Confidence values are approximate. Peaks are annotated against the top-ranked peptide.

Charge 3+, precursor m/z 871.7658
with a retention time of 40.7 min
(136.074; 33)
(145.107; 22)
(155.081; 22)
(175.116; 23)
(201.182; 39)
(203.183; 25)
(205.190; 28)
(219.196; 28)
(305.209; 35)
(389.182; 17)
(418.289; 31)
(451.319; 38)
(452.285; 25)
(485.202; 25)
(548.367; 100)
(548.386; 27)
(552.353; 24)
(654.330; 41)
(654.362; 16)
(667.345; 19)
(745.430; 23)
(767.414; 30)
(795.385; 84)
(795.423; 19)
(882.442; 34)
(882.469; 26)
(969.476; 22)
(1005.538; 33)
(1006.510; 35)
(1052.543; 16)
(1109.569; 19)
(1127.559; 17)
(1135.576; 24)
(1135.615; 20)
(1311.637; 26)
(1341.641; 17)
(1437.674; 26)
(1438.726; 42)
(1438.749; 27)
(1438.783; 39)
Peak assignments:
136.07: imm. Y
305.21: tag ion
451.32: y1
452.29: b1
548.37: y2
654.33: b3
767.41: b4
882.44: b5
969.48: b6
1127.56: b8
1341.64: b10
Peptide: (+304.21)-FSDLDSASVDSDMYDLPK(+304.21), 0.99
Modified residues: an iTRAQ 8-plex tag on the N-terminus and an iTRAQ 8-plex tag on K18 | Calculated mass: 2612.2777 Da | Explained intensity: 33% | Bonds covered: 9 of 17 | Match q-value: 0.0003 | Organism: Felis catus | Observed mass: 2612.276 Da | Order taken from the database: S2-D3, A7-S8, V9-D10, S11-L16

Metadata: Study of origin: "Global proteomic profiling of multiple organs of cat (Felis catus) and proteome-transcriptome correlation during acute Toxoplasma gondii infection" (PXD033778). In terms of species, the sample is from Felis catus. The sample: time: 7 days post-infection. enzyme=trypsin. The mass spectrometer used for acquisition was TripleTOF 5600.